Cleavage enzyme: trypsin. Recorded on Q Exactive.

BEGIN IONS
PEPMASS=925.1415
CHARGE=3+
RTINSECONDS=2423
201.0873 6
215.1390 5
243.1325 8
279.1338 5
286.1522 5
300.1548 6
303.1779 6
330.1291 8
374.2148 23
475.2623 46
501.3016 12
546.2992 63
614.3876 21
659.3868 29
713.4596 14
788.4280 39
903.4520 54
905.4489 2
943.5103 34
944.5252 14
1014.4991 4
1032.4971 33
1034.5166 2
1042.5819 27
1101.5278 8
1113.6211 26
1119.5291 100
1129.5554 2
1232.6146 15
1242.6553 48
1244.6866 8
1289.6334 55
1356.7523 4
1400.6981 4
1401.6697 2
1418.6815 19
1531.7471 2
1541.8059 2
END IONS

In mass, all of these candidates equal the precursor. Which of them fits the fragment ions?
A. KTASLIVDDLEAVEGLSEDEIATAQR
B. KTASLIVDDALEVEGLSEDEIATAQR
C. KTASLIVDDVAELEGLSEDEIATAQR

C
Matched b and y ions stand at 17 for A, 17 for B and 21 for C.

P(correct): 99%
Peak annotations:
201.0873	int. AE
215.1390	int. EL-CO
243.1325	int. EL
286.1522	y2-NH3
300.1548	int. VAE
303.1779	y2
330.1291	int. VDD
374.2148	y3
475.2623	y4
501.3016	b5
546.2992	y5
614.3876	b6
659.3868	y6
713.4596	b7
788.4280	y7
903.4520	y8
943.5103	b9
1032.4971	y9
1042.5819	b10
1101.5278	y10-H2O
1113.6211	b11
1119.5291	y10
1232.6146	y11
1242.6553	b12
1289.6334	y12
1418.6815	y13
1531.7471	y14
1541.8059	b15